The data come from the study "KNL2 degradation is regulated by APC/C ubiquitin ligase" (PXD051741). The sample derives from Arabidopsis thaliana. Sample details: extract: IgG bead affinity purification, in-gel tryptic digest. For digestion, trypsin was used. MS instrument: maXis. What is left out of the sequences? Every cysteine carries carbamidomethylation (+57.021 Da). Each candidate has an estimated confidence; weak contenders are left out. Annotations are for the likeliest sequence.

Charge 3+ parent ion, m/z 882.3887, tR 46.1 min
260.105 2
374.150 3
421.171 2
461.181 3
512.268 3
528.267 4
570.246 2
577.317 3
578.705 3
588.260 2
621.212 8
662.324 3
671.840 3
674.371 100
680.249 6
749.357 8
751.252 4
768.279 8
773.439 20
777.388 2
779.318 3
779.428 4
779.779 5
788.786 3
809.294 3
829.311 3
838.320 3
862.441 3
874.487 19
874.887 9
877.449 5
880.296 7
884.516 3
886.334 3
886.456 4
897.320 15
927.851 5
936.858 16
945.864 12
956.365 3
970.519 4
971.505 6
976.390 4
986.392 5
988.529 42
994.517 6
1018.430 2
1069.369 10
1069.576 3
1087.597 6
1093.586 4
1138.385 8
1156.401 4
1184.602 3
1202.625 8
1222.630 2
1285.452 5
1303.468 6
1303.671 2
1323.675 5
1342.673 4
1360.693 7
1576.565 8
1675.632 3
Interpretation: unknown
Precursor neutral mass: 2644.144 Da